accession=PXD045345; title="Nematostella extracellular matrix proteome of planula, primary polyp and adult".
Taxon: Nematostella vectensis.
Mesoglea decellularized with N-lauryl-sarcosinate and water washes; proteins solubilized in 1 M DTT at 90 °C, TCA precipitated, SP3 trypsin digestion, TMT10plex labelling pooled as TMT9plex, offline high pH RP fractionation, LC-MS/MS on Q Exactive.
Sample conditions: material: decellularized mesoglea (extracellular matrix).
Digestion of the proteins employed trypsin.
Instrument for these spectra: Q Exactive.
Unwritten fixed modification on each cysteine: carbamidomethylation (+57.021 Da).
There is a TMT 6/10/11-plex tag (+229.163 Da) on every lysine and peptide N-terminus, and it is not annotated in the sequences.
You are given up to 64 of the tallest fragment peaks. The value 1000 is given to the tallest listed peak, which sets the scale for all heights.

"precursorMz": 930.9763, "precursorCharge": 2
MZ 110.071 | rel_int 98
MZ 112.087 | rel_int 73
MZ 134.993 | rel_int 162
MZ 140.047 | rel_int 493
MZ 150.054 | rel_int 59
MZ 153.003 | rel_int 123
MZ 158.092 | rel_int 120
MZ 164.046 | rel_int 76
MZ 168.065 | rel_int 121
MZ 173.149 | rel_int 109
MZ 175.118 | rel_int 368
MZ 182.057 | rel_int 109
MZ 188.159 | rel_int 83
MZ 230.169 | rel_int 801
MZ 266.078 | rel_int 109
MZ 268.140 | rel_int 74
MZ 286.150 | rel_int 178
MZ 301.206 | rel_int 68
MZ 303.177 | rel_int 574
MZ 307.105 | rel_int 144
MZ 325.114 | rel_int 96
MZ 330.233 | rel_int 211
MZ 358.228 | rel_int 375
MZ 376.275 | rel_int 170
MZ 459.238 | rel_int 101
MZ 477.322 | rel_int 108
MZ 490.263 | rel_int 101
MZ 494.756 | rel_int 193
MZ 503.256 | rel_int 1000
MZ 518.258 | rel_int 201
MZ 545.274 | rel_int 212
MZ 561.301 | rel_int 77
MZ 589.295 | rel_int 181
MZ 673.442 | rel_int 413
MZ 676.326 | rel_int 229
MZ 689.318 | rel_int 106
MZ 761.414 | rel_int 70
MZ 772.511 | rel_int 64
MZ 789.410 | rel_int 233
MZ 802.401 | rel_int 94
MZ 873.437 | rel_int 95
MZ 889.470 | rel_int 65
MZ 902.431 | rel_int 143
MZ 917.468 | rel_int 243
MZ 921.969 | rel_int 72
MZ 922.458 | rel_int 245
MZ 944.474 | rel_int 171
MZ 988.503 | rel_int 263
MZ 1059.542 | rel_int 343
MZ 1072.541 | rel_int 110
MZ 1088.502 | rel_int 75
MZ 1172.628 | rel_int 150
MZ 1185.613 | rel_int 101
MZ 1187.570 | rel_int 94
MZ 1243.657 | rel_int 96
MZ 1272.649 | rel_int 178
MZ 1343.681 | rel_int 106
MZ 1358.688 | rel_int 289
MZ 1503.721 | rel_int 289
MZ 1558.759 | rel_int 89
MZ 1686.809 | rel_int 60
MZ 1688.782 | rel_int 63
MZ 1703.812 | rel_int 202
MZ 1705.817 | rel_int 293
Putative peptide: QCASLQAAIADAEQR 99%
Theoretical neutral mass: 1859.9363 Da; Precursor mass error: +1.0 ppm; Measured neutral mass: 1859.938 Da; Stretches of unproven order: A12-E13
Identified fragments:
y1: 175.118
y2: 303.177
y4: 503.256
y6: 689.318
y7: 802.401
y8: 873.437
y9: 944.474
y10: 1072.541
y11: 1185.613
y12: 1272.649
y13: 1343.681
y14: 1503.721
b1: 358.228
b2: 518.258
b3: 589.295
b4: 676.326
b5: 789.410
b6: 917.468
b7: 988.503
b8: 1059.542
b9: 1172.628
b10: 1243.657
b11: 1358.688
b13: 1558.759
y1-17: 158.092
y2-17: 286.150
a1: 330.233
a2: 490.263
a3: 561.301
a5: 761.414
a6: 889.470
prec-18^2: 921.969
prec-17^2: 922.458
R-17 immonium: 112.087
tag ion: 230.169